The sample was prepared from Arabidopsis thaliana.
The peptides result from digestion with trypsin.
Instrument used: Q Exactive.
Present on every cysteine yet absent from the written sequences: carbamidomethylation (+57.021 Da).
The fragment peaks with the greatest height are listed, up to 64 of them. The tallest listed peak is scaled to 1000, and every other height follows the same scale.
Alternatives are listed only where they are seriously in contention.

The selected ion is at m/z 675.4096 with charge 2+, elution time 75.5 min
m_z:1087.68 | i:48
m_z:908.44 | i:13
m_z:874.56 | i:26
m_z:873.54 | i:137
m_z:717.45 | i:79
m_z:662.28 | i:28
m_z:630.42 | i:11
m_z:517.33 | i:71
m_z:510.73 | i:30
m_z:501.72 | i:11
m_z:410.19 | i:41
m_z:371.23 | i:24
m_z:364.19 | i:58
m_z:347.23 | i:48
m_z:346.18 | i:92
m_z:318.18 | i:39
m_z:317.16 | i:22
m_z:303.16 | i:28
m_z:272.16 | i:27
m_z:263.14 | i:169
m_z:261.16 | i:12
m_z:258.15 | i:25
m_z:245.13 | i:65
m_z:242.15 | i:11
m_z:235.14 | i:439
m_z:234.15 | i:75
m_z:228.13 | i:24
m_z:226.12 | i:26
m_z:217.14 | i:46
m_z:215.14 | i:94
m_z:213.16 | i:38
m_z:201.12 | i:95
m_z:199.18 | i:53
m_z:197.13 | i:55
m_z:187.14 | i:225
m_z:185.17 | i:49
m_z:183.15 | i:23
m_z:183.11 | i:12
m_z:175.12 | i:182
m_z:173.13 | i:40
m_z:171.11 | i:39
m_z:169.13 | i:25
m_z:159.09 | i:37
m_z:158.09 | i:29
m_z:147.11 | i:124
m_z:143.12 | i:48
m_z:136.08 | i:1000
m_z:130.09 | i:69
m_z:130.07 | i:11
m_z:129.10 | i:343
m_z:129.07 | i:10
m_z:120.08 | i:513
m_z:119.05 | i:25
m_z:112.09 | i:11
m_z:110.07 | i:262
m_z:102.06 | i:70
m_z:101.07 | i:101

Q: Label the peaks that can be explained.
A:
m/z 147.11: y1 +K
m/z 234.15: y2 +S
m/z 347.23: y3 +L
m/z 517.33: y5 +GL
m/z 630.42: y6 +L
m/z 717.45: y7 +S
m/z 873.54: y9 +GV
m/z 1087.68: y11 +TL
m/z 263.14: b2 +YV
m/z 364.19: b3 +T
m/z 129.10: y1-H2O
m/z 130.09: y1-NH3
m/z 245.13: b2-H2O
m/z 346.18: b3-H2O
m/z 235.14: a2
m/z 143.12: internal-LG-CO
m/z 171.11: internal-LG
m/z 173.13: internal-VT-CO
m/z 183.11: internal-VT-H2O
m/z 187.14: internal-TL-CO
m/z 197.13: internal-TL-H2O
m/z 201.12: internal-VT
m/z 215.14: internal-TL
m/z 258.15: internal-SLG
m/z 272.16: internal-TLG
m/z 136.08: Y immonium

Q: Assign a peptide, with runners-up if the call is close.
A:
#1 YVTLGVSLGLLSK 0.90

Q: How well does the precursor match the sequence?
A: Expected m/z 675.4056; deviation +6.0 ppm.

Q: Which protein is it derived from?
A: Probable mitochondrial saccharopine dehydrogenase-like oxidoreductase At5g39410 (At5g39410, Q8LGI2), residues 311 to 323 (other genes whose proteins hold it: 3).